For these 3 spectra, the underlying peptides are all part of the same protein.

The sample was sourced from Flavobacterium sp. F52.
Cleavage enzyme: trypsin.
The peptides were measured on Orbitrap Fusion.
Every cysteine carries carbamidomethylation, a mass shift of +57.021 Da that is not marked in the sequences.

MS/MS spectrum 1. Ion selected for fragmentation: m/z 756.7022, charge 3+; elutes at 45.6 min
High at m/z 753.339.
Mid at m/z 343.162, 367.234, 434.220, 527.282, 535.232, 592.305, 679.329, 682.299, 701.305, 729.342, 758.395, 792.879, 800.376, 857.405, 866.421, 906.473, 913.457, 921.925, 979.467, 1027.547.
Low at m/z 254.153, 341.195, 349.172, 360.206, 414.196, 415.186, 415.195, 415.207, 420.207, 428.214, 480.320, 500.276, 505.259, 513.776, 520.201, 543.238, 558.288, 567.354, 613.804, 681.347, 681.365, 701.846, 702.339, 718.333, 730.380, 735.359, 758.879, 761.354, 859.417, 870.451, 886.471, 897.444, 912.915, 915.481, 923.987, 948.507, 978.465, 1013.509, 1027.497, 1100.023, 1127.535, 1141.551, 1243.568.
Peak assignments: [(343.162, "int(IDN)"), (349.172, "y3"), (414.196, "b4"), (420.207, "y4"), (428.214, "int(ADQI)"), (527.282, "b5"), (535.232, "y5"), (682.299, "y6"), (729.342, "b7"), (753.339, "y7"), (800.376, "b8"), (866.421, "y8"), (913.457, "b9"), (1127.535, "y10"), (1141.551, "b11")]
Leading candidate: VADQISDALIDNFLAFDADSK
Confidence: 99%
Runners-up: none

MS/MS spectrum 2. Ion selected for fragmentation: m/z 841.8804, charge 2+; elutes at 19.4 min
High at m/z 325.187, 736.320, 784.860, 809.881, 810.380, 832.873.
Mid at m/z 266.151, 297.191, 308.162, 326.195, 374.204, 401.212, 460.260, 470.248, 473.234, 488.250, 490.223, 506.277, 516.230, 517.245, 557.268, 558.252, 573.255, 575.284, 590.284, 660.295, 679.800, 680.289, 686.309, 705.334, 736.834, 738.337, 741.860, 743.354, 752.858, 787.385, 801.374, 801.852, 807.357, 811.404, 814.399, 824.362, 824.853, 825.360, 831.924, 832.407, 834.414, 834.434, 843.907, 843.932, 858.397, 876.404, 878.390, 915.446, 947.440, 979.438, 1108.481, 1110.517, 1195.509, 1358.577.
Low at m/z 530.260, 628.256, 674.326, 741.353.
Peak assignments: [(297.191, "a3"), (308.162, "b3-NH3"), (325.187, "b3"), (374.204, "int(PIY)"), (470.248, "b4-H2O"), (488.250, "b4"), (490.223, "y9²⁺"), (516.230, "y4"), (557.268, "b5-H2O"), (558.252, "b5-NH3"), (573.255, "y5"), (575.284, "b5"), (590.284, "int(PIYSE)"), (679.800, "y12²⁺"), (686.309, "b6-H2O"), (736.320, "y6"), (743.354, "y7-CH4SO"), (752.858, "y14-CH4SO²⁺"), (784.860, "y14²⁺"), (807.357, "y7"), (809.881, "prec-CH4SO²⁺"), (810.380, "prec-CH4SO²⁺ iso1"), (814.399, "y8-CH4SO"), (832.873, "prec-H2O²⁺"), (858.397, "b8-H2O"), (876.404, "b8"), (878.390, "y8"), (915.446, "y9-CH4SO"), (947.440, "b9"), (979.438, "y9"), (1108.481, "y10"), (1110.517, "b10"), (1195.509, "y11"), (1358.577, "y12")]
Leading candidate: NPIYSETAAYGHM[+15.9949]GR
Confidence: 99%
Runners-up: none

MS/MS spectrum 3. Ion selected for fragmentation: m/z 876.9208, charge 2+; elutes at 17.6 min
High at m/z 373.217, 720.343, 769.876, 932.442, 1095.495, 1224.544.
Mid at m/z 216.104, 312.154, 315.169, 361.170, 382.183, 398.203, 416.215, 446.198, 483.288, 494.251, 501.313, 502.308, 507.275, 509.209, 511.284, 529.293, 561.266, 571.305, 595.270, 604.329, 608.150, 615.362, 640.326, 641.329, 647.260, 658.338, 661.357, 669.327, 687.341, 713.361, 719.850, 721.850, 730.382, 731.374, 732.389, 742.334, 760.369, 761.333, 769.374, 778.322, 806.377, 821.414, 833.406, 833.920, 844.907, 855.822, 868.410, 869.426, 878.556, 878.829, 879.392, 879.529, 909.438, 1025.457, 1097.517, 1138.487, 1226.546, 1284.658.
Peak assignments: [(315.169, "b3"), (373.217, "y3"), (398.203, "b4-H2O"), (416.215, "b4"), (501.313, "y4"), (511.284, "b5-H2O"), (529.293, "b5"), (615.362, "y5"), (640.326, "b6-H2O"), (658.338, "b6"), (669.327, "y11²⁺"), (713.361, "y6-NH3"), (719.850, "y12²⁺"), (730.382, "y6"), (760.369, "y13-H2O²⁺"), (769.374, "y13²⁺"), (821.414, "b7"), (833.406, "y14²⁺"), (868.410, "prec-NH3²⁺"), (932.442, "y8"), (1095.495, "y9"), (1138.487, "b10"), (1224.544, "y10")]
Leading candidate: SQVTLEYSDDNKPTR
Confidence: 99%
Runners-up: none

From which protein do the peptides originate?
S-adenosylmethionine synthase (metK, A0AAC9GIJ6, Flavobacterium anhuiense).

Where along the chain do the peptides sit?
VADQISDALIDNFLAFDADSK (18-38), SQVTLEYSDDNKPTR (167-181), NPIYSETAAYGHMGR (361-375).

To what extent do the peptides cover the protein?
51 of 416 residues covered (12%).